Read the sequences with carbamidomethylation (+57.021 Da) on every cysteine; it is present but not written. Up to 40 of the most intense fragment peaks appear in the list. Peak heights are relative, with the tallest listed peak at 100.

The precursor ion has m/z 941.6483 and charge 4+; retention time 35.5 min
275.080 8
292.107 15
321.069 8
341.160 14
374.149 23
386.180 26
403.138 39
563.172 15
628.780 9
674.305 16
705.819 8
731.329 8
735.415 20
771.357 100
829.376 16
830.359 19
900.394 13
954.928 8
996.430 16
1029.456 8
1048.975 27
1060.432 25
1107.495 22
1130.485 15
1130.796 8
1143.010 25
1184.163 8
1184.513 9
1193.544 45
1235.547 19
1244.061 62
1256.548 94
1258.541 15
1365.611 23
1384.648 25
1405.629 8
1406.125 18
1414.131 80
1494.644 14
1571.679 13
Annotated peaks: 674.31 y5 | 771.36 y6 | 386.18 y6++ | 900.39 y7 | 1060.43 y8 | 1256.55 y10 | 628.78 y10++ | 1384.65 y11 | 829.38 y13++ | 954.93 y15++ | 1048.98 y17++ | 1494.64 y25++ | 1130.80 y29+++ | 1184.16 y30+++ | 374.15 b3 | 1405.63 y24-H2O++ | 1406.13 y24-NH3++ | 275.08 internal-CGG | 321.07 internal-CC | 403.14 internal-CQN
Putative IDs: {"NVCGGQCCPGW[Trp->Kynurenin]TTANSTNHCIKPVCEPPCQNR": "unlikely"}

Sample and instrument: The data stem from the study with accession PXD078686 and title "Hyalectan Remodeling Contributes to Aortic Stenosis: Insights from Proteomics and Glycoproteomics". This sample is of Homo sapiens origin. Recorded for this sample: material: aortic valve leaflet; extract: 4 M guanidine hydrochloride extract (core matrisome), deglycosylated. Protease for the digest: trypsin. Instrument: Q Exactive HF, HCD.